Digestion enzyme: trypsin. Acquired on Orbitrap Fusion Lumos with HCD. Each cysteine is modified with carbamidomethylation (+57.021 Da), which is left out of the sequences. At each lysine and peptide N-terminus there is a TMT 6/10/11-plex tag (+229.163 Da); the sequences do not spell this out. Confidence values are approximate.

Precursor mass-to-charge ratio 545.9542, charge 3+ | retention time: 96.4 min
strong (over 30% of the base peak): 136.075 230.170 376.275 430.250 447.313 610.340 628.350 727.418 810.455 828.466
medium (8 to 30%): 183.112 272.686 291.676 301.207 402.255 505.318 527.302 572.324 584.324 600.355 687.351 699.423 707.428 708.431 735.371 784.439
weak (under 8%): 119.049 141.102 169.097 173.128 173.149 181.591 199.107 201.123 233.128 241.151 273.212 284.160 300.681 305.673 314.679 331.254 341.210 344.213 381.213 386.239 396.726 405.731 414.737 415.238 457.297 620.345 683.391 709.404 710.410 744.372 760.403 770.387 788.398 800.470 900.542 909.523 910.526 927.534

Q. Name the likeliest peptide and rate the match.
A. NLDDTIDDEK
Posterior probability: 99%

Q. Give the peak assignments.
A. 230.170 is cleaved tag, 344.213 is b1+, 376.275 is y1+, 457.297 is b2+, 505.318 is y2+, 572.324 is b3+, 620.345 is y3+, 687.351 is b4+, 735.371 is y4+, 760.403 is a5+, 770.387 is b5-H2O+, 788.398 is b5+
Further peaks fit a co-eluting peptide: AEPTVTVYPAK (3+), giving 430.250 is b2+, 447.313 is y2+, 527.302 is b3+, 628.350 is b4+, 707.428 is y4+, 727.418 is b5+, 828.466 is b6+, 927.534 is b7+